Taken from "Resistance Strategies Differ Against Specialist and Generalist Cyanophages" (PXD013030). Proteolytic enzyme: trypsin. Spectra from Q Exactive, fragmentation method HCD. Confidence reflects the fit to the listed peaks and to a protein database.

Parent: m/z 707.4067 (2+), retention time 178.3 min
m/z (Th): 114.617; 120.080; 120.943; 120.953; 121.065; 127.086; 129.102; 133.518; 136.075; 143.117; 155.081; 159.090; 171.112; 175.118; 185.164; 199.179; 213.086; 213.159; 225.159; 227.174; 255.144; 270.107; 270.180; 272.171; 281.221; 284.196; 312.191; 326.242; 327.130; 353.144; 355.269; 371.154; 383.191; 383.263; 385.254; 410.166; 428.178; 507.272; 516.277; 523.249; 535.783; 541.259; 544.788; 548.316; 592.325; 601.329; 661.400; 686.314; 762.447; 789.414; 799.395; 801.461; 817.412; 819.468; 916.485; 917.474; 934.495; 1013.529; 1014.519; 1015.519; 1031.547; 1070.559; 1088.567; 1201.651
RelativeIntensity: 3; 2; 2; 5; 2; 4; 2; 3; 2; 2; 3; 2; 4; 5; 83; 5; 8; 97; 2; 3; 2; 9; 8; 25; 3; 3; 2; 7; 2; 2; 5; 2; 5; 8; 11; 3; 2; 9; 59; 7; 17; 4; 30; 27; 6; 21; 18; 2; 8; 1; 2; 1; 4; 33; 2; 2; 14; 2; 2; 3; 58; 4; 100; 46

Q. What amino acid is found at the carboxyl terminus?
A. Arginine, i.e. R.

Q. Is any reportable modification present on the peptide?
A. None.

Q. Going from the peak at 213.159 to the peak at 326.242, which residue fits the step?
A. Spacing 113.083 -> leucine or isoleucine (L/I), residue mass 113.084.

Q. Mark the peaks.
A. [(175.12, "y1 +R"), (272.17, "y2 +P"), (385.25, "y3 +L"), (548.32, "y4 +Y"), (661.40, "y5 +I"), (762.45, "y6 +T"), (819.47, "y7 +G"), (934.50, "y8 +D"), (1031.55, "y9 +P"), (516.28, "y9 2+"), (1088.57, "y10 +G"), (544.79, "y10 2+"), (1201.65, "y11 +I"), (601.33, "y11 2+"), (213.16, "b2 +VI"), (326.24, "b3 +I"), (383.26, "b4 +G"), (255.14, "y2-NH3"), (801.46, "y7-H2O"), (916.49, "y8-H2O"), (917.47, "y8-NH3"), (1013.53, "y9-H2O"), (1014.52, "y9-NH3"), (507.27, "y9-H2O 2+"), (1070.56, "y10-H2O"), (535.78, "y10-H2O 2+"), (592.33, "y11-H2O 2+"), (185.16, "a2"), (355.27, "a4"), (127.09, "GP-CO internal"), (143.12, "IG-CO internal"), (155.08, "GP internal"), (171.11, "IG internal"), (199.18, "II-CO internal"), (213.09, "PD internal"), (227.17, "II internal"), (270.11, "GPD internal"), (284.20, "IIG internal"), (327.13, "GPDG internal"), (371.15, "PDGT internal"), (383.19, "IGPD internal"), (136.08, "imm(Y)")]

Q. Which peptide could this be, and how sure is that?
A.
- VIIGPDGTIYLPR (confident)

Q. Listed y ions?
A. y1, y2, y3, y4, y5, y6, y7, y8, y9, y10 and y11.